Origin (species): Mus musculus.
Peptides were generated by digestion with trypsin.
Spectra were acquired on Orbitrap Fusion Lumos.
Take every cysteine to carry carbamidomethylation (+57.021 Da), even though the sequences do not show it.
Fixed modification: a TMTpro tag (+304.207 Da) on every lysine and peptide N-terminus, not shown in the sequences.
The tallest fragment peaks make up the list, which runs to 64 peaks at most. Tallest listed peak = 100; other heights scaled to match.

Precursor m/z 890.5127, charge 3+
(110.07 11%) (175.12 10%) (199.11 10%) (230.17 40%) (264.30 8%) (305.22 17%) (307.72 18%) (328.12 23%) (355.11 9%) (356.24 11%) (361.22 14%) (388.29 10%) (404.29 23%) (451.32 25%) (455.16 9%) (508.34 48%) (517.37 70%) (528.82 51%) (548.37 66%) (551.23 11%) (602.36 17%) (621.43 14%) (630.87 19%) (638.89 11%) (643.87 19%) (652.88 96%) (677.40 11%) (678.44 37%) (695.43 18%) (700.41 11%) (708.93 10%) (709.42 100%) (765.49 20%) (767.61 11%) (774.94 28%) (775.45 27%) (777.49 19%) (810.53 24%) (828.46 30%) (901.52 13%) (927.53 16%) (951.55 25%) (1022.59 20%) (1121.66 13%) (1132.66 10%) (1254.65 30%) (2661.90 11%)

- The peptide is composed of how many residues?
  The peptide is 17 residues long.

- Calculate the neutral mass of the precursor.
  The calculation (m/z − 1.00728) × 3 returns 2668.516 Da.

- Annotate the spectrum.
  * 305.22 = whole tag
* 451.32 = y1
* 508.34 = y2
* 528.82 = b4²⁺
* 602.36 = b5²⁺
* 621.43 = y3
* 643.87 = b6-H2O²⁺
* 652.88 = b6²⁺
* 700.41 = b7-H2O²⁺
* 709.42 = b7²⁺
* 765.49 = y5
* 774.94 = b8²⁺
* 951.55 = y7
* 1022.59 = y8
* 1121.66 = y9

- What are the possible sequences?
  KGFDFTLMVAGESGLGK, secure, 99%

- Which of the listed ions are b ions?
  b4, b5, b6, b7 and b8.

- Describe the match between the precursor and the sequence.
  We calculate m/z 890.5099, so the error is +3.1 ppm.

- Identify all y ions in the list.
  y1, y2, y3, y5, y7, y8 and y9.

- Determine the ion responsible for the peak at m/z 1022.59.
  m/z: 1022.59 | Ion: y8 | Description: the last 8 residues (AGESGLGK), charge 1+